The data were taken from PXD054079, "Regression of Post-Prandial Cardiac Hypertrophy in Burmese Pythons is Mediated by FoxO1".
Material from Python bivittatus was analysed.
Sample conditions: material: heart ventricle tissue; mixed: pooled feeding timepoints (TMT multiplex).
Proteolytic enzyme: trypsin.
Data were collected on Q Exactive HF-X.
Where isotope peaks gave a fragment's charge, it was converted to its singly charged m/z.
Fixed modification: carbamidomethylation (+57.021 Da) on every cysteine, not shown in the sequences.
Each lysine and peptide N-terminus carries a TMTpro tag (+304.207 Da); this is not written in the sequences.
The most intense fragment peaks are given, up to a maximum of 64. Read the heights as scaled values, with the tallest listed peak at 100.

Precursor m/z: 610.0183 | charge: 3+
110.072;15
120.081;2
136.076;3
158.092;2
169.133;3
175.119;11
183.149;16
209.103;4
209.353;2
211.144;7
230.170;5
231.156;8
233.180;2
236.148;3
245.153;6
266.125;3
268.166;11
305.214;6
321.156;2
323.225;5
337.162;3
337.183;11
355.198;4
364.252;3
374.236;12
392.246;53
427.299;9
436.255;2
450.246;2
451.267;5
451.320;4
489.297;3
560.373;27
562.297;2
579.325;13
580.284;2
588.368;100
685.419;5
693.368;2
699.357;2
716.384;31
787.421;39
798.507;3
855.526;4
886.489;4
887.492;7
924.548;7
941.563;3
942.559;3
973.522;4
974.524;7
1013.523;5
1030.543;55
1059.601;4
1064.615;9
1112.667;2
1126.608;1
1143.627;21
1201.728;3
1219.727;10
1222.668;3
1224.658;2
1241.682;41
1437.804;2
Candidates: {"SPVPLGSVAHQIYR": 0.99}
Mods: only the fixed ones | Molecular formula: C77[13C]7H135N21[15N]2O22 | Monoisotopic mass: 1827.0328 Da | Mass error: +0.2 ppm | Matched intensity: 75% | Bond coverage: 12 of 13 | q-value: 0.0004 | Source protein: 3-hydroxyisobutyrate dehydrogenase, mitochondrial (LOC103063101, A0A9F3QRK5) | Position in protein: 144-157 | Taxon: Python bivittatus | Measured neutral mass: 1827.033 Da | Residues the ladder does not order: I12-Y13
Fragment assignments: 110.072 [immonium H]; 136.076 [immonium Y]; 158.092 [y1-NH3+]; 175.119 [y1+]; 183.149 [int. PL-CO]; 209.103 [int. AH]; 211.144 [int. PL]; 266.125 [int. HQ]; 268.166 [int. PLG]; 305.214 [tag ion]; 321.156 [y2-NH3+]; 337.162 [int. AHQ]; 355.198 [int. PLGS]; 364.252 [a1+]; 392.246 [b1+]; 450.246 [int. AHQI]; 451.267 [y3+]; 489.297 [b2+]; 560.373 [a3+]; 562.297 [y4-NH3+]; 579.325 [y4+]; 588.368 [b3+]; 685.419 [b4+]; 699.357 [y5-NH3+]; 716.384 [y5+]; 787.421 [y6+]; 798.507 [b5+]; 855.526 [b6+]; 886.489 [y7+]; 924.548 [b7-H2O+]; 942.559 [b7+]; 973.522 [y8+]; 1013.523 [y9-NH3+]; 1030.543 [y9+]; 1112.667 [b9+]; 1126.608 [y10-NH3+]; 1143.627 [y10+]; 1222.668 [y11-H2O+]